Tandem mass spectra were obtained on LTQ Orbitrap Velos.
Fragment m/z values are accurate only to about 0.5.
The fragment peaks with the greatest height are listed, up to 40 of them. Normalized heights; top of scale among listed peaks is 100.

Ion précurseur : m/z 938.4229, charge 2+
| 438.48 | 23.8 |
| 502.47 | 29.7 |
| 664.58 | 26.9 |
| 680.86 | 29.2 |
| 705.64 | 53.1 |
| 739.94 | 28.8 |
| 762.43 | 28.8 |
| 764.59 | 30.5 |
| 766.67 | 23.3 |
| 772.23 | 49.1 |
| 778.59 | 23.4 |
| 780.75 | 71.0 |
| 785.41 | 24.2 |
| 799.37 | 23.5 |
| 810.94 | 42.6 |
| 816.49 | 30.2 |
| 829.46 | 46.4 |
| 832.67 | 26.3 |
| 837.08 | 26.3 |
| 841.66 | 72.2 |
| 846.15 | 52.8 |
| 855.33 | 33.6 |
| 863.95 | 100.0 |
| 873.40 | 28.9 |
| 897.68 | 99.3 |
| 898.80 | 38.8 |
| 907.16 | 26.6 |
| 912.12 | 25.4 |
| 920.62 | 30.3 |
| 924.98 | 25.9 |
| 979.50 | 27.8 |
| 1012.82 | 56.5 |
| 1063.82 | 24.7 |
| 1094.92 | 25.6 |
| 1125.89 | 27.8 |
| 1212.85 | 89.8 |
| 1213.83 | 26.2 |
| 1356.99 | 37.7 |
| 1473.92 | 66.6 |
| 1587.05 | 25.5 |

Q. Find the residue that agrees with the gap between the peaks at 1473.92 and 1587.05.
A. A difference of 113.13 is observed; it matches leucine or isoleucine (L/I), residue mass 113.08.

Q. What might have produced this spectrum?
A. GGGGSGM(ox)GSSLDDEHILSAL [very high]

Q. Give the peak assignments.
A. {"897.68": "y8", "1012.82": "y9", "1125.89": "y10", "1212.85": "y11", "1356.99": "y13", "664.58": "b9", "979.50": "b12", "1473.92": "b16", "1587.05": "b17", "502.47": "b7-18", "898.80": "y8 isotope", "1213.83": "y11 isotope"}

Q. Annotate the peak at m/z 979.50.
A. You are looking at b12 at m/z 979.50, which corresponds to the first 12 residues (GGGGSGMGSSLD), charge 1+.

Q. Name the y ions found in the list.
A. y8, y9, y10, y11 and y13.